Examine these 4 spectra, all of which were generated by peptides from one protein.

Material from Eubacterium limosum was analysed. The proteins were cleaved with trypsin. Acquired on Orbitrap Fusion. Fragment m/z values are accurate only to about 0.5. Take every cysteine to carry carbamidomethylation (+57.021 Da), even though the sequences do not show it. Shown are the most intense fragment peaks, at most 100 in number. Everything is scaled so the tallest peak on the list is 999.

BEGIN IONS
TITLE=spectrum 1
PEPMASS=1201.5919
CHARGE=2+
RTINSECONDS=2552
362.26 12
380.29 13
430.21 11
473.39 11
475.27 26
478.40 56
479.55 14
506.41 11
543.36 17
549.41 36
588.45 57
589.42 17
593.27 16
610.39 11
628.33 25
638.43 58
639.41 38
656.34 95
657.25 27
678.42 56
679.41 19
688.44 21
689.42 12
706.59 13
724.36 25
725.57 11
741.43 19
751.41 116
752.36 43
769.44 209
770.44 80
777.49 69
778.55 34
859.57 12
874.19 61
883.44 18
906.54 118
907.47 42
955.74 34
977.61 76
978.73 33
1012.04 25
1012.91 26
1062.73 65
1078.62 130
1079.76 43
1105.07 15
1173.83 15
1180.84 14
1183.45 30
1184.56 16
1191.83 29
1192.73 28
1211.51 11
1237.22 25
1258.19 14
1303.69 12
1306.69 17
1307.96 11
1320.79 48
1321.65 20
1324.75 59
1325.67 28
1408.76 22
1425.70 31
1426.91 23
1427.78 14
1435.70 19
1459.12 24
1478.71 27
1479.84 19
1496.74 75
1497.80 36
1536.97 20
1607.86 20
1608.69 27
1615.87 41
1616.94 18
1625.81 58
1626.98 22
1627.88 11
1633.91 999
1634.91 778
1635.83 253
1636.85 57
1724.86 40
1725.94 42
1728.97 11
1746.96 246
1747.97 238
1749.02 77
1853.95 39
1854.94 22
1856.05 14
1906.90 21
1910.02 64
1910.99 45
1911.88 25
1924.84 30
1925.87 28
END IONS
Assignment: DYTLYLPTDELTAEVEAFVGR, 0.99
Annotation: 475.27 (b4-H2O) | 478.40 (y4) | 479.55 (y4 13C) | 549.41 (y5) | 628.33 (a5) | 638.43 (b5-H2O) | 656.34 (b5) | 657.25 (b5 13C) | 678.42 (y6) | 679.41 (y6 13C) | 751.41 (b6-H2O) | 752.36 (b6-H2O 13C) | 769.44 (b6) | 770.44 (b6 13C) | 777.49 (y7) | 778.55 (y7 13C) | 874.19 (y16++) | 906.54 (y8) | 907.47 (y8 13C) | 955.74 (y17++) | 977.61 (y9) | 978.73 (y9 13C) | 1012.04 (y18++) | 1062.73 (y19++) | 1078.62 (y10) | 1079.76 (y10 13C) | 1191.83 (y11) | 1306.69 (b11-H2O) | 1320.79 (y12) | 1321.65 (y12 13C) | 1324.75 (b11) | 1325.67 (b11 13C) | 1408.76 (b12-NH3) | 1425.70 (b12) | 1478.71 (b13-H2O) | 1479.84 (b13-H2O 13C) | 1496.74 (b13) | 1497.80 (b13 13C) | 1607.86 (b14-H2O) | 1615.87 (y15-H2O) | 1616.94 (y15-H2O 13C) | 1625.81 (b14) | 1626.98 (b14 13C) | 1633.91 (y15) | 1634.91 (y15 13C) | 1724.86 (b15) | 1725.94 (b15 13C) | 1746.96 (y16) | 1747.97 (y16 13C) | 1853.95 (b16) | 1854.94 (b16 13C) | 1906.90 (b17-H2O) | 1910.02 (y17) | 1910.99 (y17 13C) | 1924.84 (b17) | 1925.87 (b17 13C)

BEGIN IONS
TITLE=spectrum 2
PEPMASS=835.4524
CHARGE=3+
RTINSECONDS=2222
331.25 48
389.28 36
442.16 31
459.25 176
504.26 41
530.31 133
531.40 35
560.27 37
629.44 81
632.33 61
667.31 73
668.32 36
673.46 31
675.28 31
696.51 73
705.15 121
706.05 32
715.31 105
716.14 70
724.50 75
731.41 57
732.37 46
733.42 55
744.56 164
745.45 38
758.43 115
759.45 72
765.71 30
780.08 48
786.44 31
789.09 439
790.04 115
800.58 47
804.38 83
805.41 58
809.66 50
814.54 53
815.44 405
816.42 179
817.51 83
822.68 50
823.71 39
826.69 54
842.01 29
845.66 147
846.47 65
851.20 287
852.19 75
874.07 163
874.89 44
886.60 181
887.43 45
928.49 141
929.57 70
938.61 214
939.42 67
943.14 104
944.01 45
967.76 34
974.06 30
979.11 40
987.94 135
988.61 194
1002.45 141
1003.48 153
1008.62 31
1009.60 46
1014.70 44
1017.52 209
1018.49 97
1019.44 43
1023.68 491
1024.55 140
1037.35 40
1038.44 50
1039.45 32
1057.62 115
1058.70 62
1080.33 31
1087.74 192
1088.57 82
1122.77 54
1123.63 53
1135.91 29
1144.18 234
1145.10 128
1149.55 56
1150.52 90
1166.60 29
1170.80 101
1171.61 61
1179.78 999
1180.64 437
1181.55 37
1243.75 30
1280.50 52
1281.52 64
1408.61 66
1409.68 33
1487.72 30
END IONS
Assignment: IFETEIAGRPFSVEIGEVAQLAK, 0.99
Annotation: 331.25 (y3) | 459.25 (y4) | 530.31 (y5) | 531.40 (y5 13C) | 629.44 (y6) | 715.31 (b6-H2O or b13-H2O++) | 724.50 (b13++) | 733.42 (b6) | 744.56 (y14++) | 758.43 (y7) | 759.45 (y7 13C) | 786.44 (b7-H2O) | 789.09 (b14++) | 804.38 (b7) | 815.44 (y8) | 816.42 (y8 13C) | 845.66 (b15++) | 851.20 (y16++) | 874.07 (b16++) | 886.60 (y17++) | 928.49 (y9) | 929.57 (y9 13C) | 938.61 (b17++) | 943.14 (y18++) | 987.94 (b18++) | 1017.52 (b9) | 1018.49 (b9 13C) | 1023.68 (b19++) | 1057.62 (y10) | 1058.70 (y10 13C) | 1087.74 (b20++) | 1122.77 (y21++) | 1144.18 (b21++) | 1170.80 (b22-H2O++) | 1179.78 (b22++) | 1243.75 (y12) | 1487.72 (y14)

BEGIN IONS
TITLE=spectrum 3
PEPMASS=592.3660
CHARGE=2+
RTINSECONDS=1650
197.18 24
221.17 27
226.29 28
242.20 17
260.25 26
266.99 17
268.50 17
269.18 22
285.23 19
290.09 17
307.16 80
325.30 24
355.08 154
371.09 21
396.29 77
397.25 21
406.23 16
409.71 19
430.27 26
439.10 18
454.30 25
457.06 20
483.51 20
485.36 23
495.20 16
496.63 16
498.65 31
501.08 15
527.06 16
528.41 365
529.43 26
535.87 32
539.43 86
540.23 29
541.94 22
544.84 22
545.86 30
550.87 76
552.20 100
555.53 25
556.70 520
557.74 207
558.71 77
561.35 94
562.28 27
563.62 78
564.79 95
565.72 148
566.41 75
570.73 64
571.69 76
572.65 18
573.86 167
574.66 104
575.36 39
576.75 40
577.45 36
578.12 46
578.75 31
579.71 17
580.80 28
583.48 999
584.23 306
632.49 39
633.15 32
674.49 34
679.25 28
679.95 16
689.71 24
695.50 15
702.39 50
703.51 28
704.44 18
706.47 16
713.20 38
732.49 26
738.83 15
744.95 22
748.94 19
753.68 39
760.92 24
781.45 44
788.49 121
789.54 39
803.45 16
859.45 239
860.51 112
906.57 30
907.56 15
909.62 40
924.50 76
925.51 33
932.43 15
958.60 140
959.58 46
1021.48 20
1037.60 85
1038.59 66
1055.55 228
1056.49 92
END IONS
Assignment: KPVAGVAMGLIK, 0.99
Annotation: 260.25 (y2) | 307.16 (b3-H2O) | 325.30 (b3) | 396.29 (b4) | 397.25 (b4 13C) | 430.27 (y4) | 528.41 (y11++) | 552.20 (b6) | 561.35 (y5) | 562.28 (y5 13C) | 583.48 (precursor-H2O++) | 788.49 (y8) | 789.54 (y8 13C) | 859.45 (y9) | 860.51 (y9 13C) | 906.57 (b10-H2O) | 924.50 (b10) | 925.51 (b10 13C) | 958.60 (y10) | 959.58 (y10 13C) | 1037.60 (b11) | 1055.55 (y11) | 1056.49 (y11 13C)

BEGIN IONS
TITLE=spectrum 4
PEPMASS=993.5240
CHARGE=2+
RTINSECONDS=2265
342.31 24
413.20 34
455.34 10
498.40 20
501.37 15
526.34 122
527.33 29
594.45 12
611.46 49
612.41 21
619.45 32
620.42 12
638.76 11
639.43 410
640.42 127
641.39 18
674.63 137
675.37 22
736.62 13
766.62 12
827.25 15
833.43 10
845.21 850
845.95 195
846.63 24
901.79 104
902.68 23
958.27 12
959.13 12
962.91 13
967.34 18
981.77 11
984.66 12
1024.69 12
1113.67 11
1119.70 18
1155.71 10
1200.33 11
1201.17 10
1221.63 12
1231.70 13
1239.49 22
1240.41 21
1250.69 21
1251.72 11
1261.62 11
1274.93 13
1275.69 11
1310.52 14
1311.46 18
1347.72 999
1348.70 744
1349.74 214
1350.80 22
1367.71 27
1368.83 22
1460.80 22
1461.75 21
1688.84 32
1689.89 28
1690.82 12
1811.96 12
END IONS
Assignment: ALLPMIPPEEEFPYAIR, 0.99
Annotation: 342.31 (y3-NH3) | 526.34 (b5) | 527.33 (b5 13C) | 611.46 (a6) | 619.45 (y5) | 620.42 (y5 13C) | 639.43 (b6) | 640.42 (b6 13C) | 674.63 (y11++) | 845.21 (y14++) | 901.79 (y15++) | 1250.69 (y10) | 1251.72 (y10 13C) | 1347.72 (y11) | 1348.70 (y11 13C) | 1367.71 (b12) | 1368.83 (b12 13C) | 1460.80 (y12) | 1461.75 (y12 13C) | 1688.84 (y14) | 1689.89 (y14 13C) | 1811.96 (b16)

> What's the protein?
Polyribonucleotide nucleotidyltransferase (pnp, A0AAC9QWQ6).

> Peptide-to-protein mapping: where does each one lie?
IFETEIAGRPFSVEIGEVAQLAK (3-25), DYTLYLPTDELTAEVEAFVGR (229-249), ALLPMIPPEEEFPYAIR (406-422), KPVAGVAMGLIK (455-466).

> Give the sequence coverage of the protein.
The covered part amounts to 73 of 692 residues (11%).